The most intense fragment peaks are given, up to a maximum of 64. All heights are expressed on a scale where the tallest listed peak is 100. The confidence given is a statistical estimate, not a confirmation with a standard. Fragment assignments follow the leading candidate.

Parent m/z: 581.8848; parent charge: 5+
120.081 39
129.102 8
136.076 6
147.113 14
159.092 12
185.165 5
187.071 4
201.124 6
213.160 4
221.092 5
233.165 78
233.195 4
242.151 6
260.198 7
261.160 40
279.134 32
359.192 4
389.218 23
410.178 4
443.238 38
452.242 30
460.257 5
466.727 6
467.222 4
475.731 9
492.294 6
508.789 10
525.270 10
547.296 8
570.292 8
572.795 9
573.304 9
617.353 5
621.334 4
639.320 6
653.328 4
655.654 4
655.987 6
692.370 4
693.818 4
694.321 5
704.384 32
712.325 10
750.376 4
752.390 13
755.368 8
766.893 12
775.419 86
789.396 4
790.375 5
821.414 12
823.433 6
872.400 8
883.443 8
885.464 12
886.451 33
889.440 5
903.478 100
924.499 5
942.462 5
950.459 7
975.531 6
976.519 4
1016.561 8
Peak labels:
147.113	y1
359.192	y3
821.414	y8
950.459	y9
475.731	y9²⁺
525.270	y10²⁺
639.320	y12²⁺
655.654	y18³⁺
570.292	b6
755.368	b9
693.818	b14²⁺
872.400	b17²⁺
129.102	y1-H2O
466.727	y9-H2O²⁺
467.222	y9-NH3²⁺
136.076	imm. Y
159.092	imm. W
655.987	y18³⁺ M+1
694.321	b14²⁺ M+1
Candidate: KPSAGEAGGWSDKDLEDIVEGGGYKPDK (confidence 90%)
Mods: none | Monoisotopic mass: 2904.3777 Da | Precursor error: +3.4 ppm | Backbone bonds with an ion: 11 of 27 | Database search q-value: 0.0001 | Residues whose order the peaks leave open: K1-E6, A7-G9, S11-D14, L15-E16, G21-K25, P26-D27
Probable second peptide in the scan: FLQASEDLLK (2+), giving y2 260.198, b2 261.160, b3 389.218, b4 460.257, y5 617.353, y6 704.384, y7 775.419, y8 903.478, y9 1016.561

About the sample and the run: Species: Mus musculus. Sample details: material: primary myoblasts; genotype: floxed control (Tnf flox); time: 2 days differentiation; extract: cytoplasmic protein fraction. Digestion protease: trypsin. MS2 spectra: HCD, acquired on Orbitrap Exploris 480.